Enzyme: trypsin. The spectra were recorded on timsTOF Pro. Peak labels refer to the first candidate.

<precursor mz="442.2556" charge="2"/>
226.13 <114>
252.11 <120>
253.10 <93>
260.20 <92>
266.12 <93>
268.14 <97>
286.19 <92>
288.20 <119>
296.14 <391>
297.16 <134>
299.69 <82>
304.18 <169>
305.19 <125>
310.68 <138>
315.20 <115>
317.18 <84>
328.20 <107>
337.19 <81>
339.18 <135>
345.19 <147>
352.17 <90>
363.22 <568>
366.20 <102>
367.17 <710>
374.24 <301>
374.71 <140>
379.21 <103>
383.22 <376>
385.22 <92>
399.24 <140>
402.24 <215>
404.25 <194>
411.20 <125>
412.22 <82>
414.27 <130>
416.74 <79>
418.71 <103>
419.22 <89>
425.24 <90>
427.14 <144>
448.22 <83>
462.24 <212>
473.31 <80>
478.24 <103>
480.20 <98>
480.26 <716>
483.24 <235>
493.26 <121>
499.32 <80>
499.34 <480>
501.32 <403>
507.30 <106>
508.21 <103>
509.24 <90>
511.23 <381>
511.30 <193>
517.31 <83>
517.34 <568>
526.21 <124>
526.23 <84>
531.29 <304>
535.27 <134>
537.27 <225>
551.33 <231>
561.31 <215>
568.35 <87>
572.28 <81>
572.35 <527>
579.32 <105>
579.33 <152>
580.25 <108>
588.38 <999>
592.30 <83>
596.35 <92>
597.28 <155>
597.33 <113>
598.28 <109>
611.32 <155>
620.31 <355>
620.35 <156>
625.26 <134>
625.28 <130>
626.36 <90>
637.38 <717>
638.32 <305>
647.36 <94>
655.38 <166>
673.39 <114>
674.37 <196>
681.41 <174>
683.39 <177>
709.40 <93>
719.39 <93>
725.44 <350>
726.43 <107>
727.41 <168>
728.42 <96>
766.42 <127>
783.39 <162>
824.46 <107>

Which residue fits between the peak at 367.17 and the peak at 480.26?
That is a gap of 113.09, so it matches leucine or isoleucine (L/I) (residue mass 113.08).

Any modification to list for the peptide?
No.

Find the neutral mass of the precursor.
882.497 Da, from (m/z − 1.00728) × 2.

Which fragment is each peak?
404.25 y4 | 517.34 y5 +I | 588.38 y6 +A | 725.44 y7 +H | 363.22 y7++ | 296.14 b3 +SAH | 367.17 b4 +A | 480.26 b5 +I | 537.27 b6 +G | 638.32 b7 +T | 499.32 y5-H2O | 462.24 b5-H2O | 620.31 b7-H2O | 719.39 b8-H2O | 268.14 a3 | 339.18 a4

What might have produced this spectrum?
SAHAIGTVK, near certain